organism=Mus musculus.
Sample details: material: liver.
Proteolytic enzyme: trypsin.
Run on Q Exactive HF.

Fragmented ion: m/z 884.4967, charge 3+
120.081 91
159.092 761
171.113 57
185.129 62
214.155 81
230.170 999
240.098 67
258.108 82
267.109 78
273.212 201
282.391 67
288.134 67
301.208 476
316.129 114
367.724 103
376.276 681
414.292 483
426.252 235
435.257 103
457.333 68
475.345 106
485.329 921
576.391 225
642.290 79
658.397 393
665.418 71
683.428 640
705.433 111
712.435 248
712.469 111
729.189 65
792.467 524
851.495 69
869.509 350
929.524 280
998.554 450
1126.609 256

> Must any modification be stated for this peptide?
Yes, the peptide is modified: a TMT 6/10/11-plex tag on the N-terminus and a TMT 6/10/11-plex tag on K20.

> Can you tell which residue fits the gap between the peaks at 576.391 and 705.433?
The peaks are 129.042 apart, matching glutamate (E) with residue mass 129.043.

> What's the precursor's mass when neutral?
Subtract 1.00728 from the m/z and multiply the result by 3: 2650.468 Da.

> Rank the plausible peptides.
1. (tmt)-ALAPTWEQLALGLEHSETVK(tmt) [0.99]

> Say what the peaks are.
| m/z | ion |
|---|---|
| 159.09 | imm W |
| 171.11 | internal LG |
| 185.13 | internal LA |
| 230.17 | whole tag |
| 240.10 | internal EQ-H2O |
| 258.11 | internal EQ |
| 267.11 | internal EH |
| 273.21 | a1+ |
| 288.13 | internal TW |
| 301.21 | b1+ |
| 316.13 | internal WE |
| 376.28 | y1+ |
| 414.29 | b2+ |
| 457.33 | a3+ |
| 475.35 | y2+ |
| 485.33 | b3+ |
| 576.39 | y3+ |
| 642.29 | internal PTWEQ |
| 665.42 | b5-H2O+ |
| 683.43 | b5+ |
| 705.43 | y4+ |
| 792.47 | y5+ |
| 851.50 | b6-H2O+ |
| 869.51 | b6+ |
| 929.52 | y6+ |
| 998.55 | b7+ |
| 1126.61 | b8+ |

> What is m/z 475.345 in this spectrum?
The peak at m/z 475.345 comes from y2+, that is, the last 2 residues (VK), charge 1+.

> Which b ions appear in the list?
b1, b2, b3, b5, b6, b7 and b8.

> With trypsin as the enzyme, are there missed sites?
Zero.

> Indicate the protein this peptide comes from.
Thioredoxin domain-containing protein 5 (Txndc5, Q91W90), residues 208 to 227.